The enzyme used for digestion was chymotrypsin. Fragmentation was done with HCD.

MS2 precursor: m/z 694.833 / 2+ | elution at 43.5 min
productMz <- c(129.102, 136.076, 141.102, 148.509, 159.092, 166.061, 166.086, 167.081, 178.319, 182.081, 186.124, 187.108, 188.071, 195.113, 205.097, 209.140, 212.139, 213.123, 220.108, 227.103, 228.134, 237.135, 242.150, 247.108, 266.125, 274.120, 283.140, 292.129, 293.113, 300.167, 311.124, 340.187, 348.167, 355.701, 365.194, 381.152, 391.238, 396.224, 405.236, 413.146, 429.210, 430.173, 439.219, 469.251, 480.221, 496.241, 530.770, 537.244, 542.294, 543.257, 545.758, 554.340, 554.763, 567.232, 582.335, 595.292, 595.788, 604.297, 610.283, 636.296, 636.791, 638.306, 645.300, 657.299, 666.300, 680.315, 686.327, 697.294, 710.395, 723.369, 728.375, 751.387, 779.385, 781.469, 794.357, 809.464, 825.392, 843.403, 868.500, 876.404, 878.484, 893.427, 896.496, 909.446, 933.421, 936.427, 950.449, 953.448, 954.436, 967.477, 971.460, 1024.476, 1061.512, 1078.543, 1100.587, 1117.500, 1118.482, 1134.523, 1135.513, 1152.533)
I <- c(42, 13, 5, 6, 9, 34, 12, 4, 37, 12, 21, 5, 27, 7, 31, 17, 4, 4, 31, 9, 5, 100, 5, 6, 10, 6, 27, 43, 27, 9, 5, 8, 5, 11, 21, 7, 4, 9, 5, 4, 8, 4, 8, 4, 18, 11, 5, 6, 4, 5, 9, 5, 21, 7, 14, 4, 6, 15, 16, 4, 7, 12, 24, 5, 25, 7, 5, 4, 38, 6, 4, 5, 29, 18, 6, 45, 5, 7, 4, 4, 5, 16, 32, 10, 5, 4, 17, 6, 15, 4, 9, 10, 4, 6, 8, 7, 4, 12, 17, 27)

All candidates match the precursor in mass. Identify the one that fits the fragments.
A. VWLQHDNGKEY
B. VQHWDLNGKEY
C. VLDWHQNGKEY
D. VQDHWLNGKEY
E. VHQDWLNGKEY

VHQDWLNGKEY (E).

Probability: 0.99
Peak labels: 136.08 -> immonium Y | 159.09 -> immonium W | 182.08 -> y1 | 186.12 -> int(GK) | 209.14 -> a2 | 228.13 -> int(LN) | 237.14 -> b2 | 266.13 -> int(HQ) | 293.11 -> y2-H2O | 300.17 -> int(NGK) | 311.12 -> y2 | 348.17 -> b3-NH3 | 365.19 -> b3 | 381.15 -> int(HQD) | 429.21 -> int(NGKE) | 430.17 -> int(QDW) | 439.22 -> y3 | 480.22 -> b4 | 496.24 -> y4 | 530.77 -> b9-H2O++ | 543.26 -> int(QDWL) | 567.23 -> int(HQDW) | 595.29 -> b10-H2O++ | 595.79 -> b10-NH3++ | 604.30 -> b10++ | 610.28 -> y5 | 636.30 -> y10-H2O++ | 636.79 -> y10-NH3++ | 638.31 -> a5 | 645.30 -> y10++ | 666.30 -> b5 | 686.33 -> prec-NH3++ | 723.37 -> y6 | 751.39 -> a6 | 779.39 -> b6 | 876.40 -> b7-NH3 | 893.43 -> b7 | 909.45 -> y7 | 933.42 -> b8-NH3 | 950.45 -> b8 | 1024.48 -> y8 | 1061.51 -> b9-NH3 | 1078.54 -> b9 | 1134.52 -> y9-H2O | 1135.51 -> y9-NH3 | 1152.53 -> y9